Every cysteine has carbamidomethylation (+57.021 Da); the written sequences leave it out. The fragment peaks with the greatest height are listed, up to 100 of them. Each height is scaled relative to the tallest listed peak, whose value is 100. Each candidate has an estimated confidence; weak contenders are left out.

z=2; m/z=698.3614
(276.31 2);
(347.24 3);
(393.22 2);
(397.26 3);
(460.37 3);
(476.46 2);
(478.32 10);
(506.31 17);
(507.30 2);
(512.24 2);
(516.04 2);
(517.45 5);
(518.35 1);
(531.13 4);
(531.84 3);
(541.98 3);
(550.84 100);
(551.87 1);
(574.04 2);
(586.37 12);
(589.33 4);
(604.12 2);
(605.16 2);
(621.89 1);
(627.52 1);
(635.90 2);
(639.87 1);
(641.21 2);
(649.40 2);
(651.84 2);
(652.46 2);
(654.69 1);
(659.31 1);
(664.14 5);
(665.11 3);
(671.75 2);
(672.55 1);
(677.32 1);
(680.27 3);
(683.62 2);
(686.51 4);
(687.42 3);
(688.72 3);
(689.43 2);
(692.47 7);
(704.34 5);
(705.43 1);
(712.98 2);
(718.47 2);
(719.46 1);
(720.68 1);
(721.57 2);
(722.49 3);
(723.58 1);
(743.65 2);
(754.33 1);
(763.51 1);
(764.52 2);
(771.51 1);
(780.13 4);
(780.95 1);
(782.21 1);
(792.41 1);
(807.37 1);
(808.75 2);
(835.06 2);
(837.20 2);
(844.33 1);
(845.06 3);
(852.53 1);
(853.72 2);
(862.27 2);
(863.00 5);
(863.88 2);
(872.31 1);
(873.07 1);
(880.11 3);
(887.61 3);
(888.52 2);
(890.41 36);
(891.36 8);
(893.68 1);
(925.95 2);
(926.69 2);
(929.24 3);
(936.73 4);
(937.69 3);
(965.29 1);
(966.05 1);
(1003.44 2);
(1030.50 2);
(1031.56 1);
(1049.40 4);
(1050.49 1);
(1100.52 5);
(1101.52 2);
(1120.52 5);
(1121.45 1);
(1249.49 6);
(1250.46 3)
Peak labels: 347.24 = y3+, 460.37 = y4+, 589.33 = y5+, 704.34 = y6+, 890.41 = y7+, 1003.44 = y8+, 1100.52 = y9+, 550.84 = y9++, 586.37 = y10++, 393.22 = b4+, 506.31 = b5+, 692.47 = b6+, 1049.40 = b9+, 1120.52 = b10+, 1249.49 = b11+, 478.32 = a5+, 507.30 = b5+ isotope, 705.43 = y6+ isotope, 891.36 = y7+ isotope, 1050.49 = b9+ isotope, 1101.52 = y9+ isotope, 1121.45 = b10+ isotope, 1250.46 = b11+ isotope
Best hit: [Gln->pyro-Glu]-QLAPIWDELAEK
Certainty: very strong
Other contenders: none in contention
Monoisotopic mass: 1394.7082 Da | Precursor error: +0.0 ppm | Cleavages seen: 10 of 11 | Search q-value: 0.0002 | Measured neutral mass: 1394.708 Da

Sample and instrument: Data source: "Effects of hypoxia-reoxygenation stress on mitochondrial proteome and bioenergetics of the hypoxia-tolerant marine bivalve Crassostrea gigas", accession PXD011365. Species sampled: Magallana gigas. The sample: material: gill mitochondria; extract: phosphoprotein-enriched mitochondrial proteins. Digestion protease: trypsin. Precursors were fragmented using CID. Fragment tolerance: 0.5 m/z.